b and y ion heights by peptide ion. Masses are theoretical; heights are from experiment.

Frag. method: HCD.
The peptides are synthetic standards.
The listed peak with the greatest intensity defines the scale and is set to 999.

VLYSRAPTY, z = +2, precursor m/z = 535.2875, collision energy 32
857.415 | 999 <y7>
694.352 | 240 <y6>
970.499 | 160 <y8>
213.160 | 150 <b2>
182.081 | 50 <y1>
380.182 | 50 <y3>
607.320 | 30 <y5>
619.356 | 30 <b5>
888.494 | 30 <b8>
451.219 | 20 <y4>
690.393 | 20 <b6>

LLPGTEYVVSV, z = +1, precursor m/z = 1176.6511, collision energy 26
950.483 | 999 <y9>
873.472 | 500 <b8>
972.540 | 390 <b9>
774.403 | 210 <b7>
1059.572 | 130 <b10>
611.340 | 60 <b6>
566.318 | 30 <y5>

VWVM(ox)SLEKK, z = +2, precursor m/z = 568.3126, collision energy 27
850.470 | 999 <y7>
286.155 | 749 <b2>
518.778 | 729 <y8 2+>
751.402 | 340 <y6>
275.208 | 200 <y2>
425.739 | 180 <y7 2+>
604.366 | 140 <y5>
147.113 | 100 <y1>
1036.550 | 100 <y8>
385.223 | 90 <b3>
861.417 | 60 <b7>
404.250 | 50 <y3>
532.259 | 50 <b4>
517.334 | 30 <y4>
732.375 | 20 <b6>
989.512 | 20 <b8>
619.291 | 10 <b5>

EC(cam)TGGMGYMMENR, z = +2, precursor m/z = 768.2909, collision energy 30
900.370 | 999 <y7>
1145.454 | 569 <y10>
1246.501 | 549 <y11>
680.285 | 440 <y5>
1088.432 | 320 <y9>
549.245 | 270 <y4>
1031.411 | 250 <y8>
843.349 | 240 <y6>
289.162 | 200 <y2>
290.081 | 200 <b2>
418.204 | 170 <y3>
175.119 | 80 <y1>
391.128 | 40 <b3>
516.209 | 20 <y8 2+>
505.171 | 10 <b5>

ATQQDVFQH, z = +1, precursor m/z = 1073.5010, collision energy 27
431.204 | 999 <y3>
643.305 | 629 <b6>
544.236 | 509 <b5>
156.077 | 430 <y1>
790.373 | 420 <b7>
530.272 | 380 <y4>
918.432 | 330 <b8>
284.135 | 240 <y2>
645.299 | 230 <y5>
773.358 | 230 <y6>
901.416 | 190 <y7>
429.209 | 130 <b4>
301.151 | 50 <b3>
1002.464 | 40 <y8>

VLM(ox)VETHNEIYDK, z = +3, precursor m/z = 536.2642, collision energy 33
697.816 | 999 <y11 2+>
147.113 | 723 <y1>
624.299 | 697 <y10 2+>
262.140 | 592 <y2>
425.203 | 552 <y3>
213.160 | 500 <b2>
510.243 | 381 <y8 2+>
781.373 | 381 <y6>
754.359 | 355 <y12 2+>
1019.479 | 315 <y8>
1148.522 | 276 <y9>
574.765 | 237 <y9 2+>
918.432 | 237 <y7>
360.195 | 210 <b3>
538.287 | 210 <y4>
459.719 | 171 <y7 2+>
667.330 | 131 <y5>
1247.590 | 118 <y10>
1069.498 | 53 <b9>

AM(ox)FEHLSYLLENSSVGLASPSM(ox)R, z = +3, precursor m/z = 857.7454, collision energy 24
834.414 | 999 <y8>
593.271 | 609 <y5>
664.308 | 569 <y6>
506.239 | 420 <y4>
1221.597 | 290 <b10>
1108.513 | 280 <b9>
776.361 | 230 <b13 2+>
1350.640 | 220 <b11>
777.392 | 210 <y7>
933.482 | 210 <y9>
611.302 | 170 <b10 2+>
675.820 | 150 <y13 2+>
732.845 | 150 <b12 2+>
897.922 | 150 <b16 2+>
554.760 | 130 <b9 2+>
954.464 | 110 <b17 2+>
1020.514 | 110 <y10>
995.429 | 100 <b8>
832.366 | 70 <b7>
989.983 | 70 <b18 2+>
1107.546 | 70 <y11>
1464.683 | 60 <b12>
1033.499 | 50 <b19 2+>
745.334 | 30 <b6>
819.877 | 30 <b14 2+>
175.119 | 20 <y1>

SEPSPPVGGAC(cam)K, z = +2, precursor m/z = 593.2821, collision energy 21
485.245 | 999 <y10 2+>
969.482 | 110 <y10>
393.202 | 90 <y8 2+>
785.397 | 80 <y8>
217.082 | 60 <b2>
401.167 | 30 <b4>
872.429 | 10 <y9>